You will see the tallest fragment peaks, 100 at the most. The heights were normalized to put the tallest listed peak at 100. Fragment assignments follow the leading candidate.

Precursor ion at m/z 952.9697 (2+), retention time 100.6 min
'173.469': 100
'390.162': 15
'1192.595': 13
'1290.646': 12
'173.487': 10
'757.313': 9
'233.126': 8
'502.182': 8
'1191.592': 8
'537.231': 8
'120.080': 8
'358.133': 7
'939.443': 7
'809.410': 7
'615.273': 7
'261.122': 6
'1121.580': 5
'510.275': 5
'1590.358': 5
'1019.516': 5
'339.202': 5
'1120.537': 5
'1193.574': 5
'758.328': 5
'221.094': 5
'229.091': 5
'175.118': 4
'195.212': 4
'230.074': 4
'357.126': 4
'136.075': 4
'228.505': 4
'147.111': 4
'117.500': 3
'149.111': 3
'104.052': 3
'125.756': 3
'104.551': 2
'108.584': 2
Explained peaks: 175.12 is y1+ | 1019.52 is y8+ | 1120.54 is y9+ | 1191.59 is y10+ | 1290.65 is y11+ | 230.07 is b2+ | 502.18 is b5+ | 615.27 is b6+
Peptide: (carb)-DASGQLVATTWEDVLTR
Assignment confidence: 40%
Neutral mass: 1903.925 Da

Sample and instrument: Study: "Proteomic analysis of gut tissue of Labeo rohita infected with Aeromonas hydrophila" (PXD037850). Sample origin: Labeo rohita. The sample: material: intestine tissue; treatment: vehicle (PBS injection); time: 48 hours post infection. The enzyme used for digestion was trypsin. The spectra come from Orbitrap Fusion, and fragmentation was by HCD.